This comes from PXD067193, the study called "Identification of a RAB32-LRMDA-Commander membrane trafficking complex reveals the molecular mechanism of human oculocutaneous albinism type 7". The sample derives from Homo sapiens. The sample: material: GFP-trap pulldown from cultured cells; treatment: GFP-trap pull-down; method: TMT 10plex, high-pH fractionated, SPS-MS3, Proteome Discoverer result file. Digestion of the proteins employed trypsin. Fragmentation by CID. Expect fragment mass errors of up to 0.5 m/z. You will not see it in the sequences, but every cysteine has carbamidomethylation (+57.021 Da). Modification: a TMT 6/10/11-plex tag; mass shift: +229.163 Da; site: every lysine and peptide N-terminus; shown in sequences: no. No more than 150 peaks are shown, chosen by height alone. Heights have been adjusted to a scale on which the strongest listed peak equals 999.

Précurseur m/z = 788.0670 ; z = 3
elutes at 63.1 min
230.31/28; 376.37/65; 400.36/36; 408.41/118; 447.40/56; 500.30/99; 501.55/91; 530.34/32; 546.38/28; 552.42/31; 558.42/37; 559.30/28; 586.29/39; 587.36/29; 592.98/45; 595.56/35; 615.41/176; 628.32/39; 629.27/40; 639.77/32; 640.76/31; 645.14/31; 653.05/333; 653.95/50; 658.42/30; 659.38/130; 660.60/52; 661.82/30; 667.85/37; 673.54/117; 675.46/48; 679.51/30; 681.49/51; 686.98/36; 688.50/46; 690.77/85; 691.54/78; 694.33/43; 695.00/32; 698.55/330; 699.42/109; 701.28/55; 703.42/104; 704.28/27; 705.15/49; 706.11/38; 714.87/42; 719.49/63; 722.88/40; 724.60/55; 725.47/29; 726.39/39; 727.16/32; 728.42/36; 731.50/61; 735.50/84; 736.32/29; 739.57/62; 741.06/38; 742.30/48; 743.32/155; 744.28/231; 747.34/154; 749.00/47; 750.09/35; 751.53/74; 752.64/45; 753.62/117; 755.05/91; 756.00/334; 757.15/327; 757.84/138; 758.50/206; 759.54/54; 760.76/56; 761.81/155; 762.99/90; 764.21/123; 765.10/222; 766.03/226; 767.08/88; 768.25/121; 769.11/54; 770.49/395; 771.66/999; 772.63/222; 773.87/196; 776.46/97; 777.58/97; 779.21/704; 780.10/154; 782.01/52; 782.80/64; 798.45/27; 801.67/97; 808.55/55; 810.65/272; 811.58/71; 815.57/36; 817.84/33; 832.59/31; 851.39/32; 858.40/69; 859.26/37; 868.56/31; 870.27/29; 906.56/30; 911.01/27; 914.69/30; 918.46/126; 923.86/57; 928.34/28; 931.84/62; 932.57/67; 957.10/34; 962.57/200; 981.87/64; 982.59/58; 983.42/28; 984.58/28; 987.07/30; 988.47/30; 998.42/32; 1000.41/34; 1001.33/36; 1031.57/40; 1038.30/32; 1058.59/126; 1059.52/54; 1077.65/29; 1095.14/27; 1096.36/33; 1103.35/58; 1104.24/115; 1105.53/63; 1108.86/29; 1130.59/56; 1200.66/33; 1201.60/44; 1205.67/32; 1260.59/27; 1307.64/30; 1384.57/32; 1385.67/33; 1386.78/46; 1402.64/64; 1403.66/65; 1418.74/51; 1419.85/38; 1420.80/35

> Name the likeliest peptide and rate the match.
KVEWTSDTVDNEHMGR
Est. probability: 99%

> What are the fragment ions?
653.05 [b7++]; 810.65 [b10++]; 743.32 [y6]; 1058.59 [y9]; 408.41 [b3++]; 703.42 [b8++]; 500.30 [y4]; 801.67 [b10-H2O++]; 1059.52 [y9 13C]; 629.27 [y5]; 815.57 [b3]; 1260.59 [y11]